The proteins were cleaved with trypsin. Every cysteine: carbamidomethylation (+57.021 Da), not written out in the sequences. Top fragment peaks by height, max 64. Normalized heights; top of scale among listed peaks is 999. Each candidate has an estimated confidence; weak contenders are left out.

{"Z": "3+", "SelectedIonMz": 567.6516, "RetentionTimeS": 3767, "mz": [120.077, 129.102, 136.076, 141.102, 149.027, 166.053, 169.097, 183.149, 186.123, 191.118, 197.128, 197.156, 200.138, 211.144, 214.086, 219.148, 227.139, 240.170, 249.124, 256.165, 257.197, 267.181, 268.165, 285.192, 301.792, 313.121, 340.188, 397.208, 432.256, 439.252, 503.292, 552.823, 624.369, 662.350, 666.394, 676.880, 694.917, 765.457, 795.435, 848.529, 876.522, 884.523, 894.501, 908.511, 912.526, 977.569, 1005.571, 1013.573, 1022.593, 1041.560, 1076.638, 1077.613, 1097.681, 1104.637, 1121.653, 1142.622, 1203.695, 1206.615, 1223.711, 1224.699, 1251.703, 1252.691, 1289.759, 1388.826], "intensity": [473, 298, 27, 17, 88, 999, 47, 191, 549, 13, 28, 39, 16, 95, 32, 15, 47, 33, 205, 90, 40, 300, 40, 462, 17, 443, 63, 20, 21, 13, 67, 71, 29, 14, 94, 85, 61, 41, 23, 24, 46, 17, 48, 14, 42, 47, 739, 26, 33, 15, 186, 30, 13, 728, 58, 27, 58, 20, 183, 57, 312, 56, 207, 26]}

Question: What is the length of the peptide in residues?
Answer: It contains 15 residues.

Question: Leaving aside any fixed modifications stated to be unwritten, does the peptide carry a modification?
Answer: Yes. Modification entry: oxidation on M15.

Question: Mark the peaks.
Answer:
166.053	y1
313.121	y2
1206.615	y10
186.123	b2
285.192	b3
624.369	b6
1289.759	b12
1388.826	b13
694.917	b13++
249.124	y2-CH4SO
1013.573	y9-CH4SO
1142.622	y10-CH4SO
169.097	b2-NH3
267.181	b3-H2O
268.165	b3-NH3
257.197	a3
340.188	int. PLE
397.208	int. PLEG
439.252	int. VPLE
666.394	int. PLEGIR

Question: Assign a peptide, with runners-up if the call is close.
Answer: GKVPLEGIRPIEVFM(ox)
Confidence: very high, 99%

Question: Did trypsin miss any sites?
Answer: It contains 1, located after K2.

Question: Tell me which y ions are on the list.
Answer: y1, y2 and y10.

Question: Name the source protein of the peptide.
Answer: Small COPII coat GTPase SAR1 (SMACR_06445, A0A8S8ZFW0), residues 155 to 169.

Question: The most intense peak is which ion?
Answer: The peak at m/z 166.053 is the ion y1, which here means the last residue (M), charge 1+.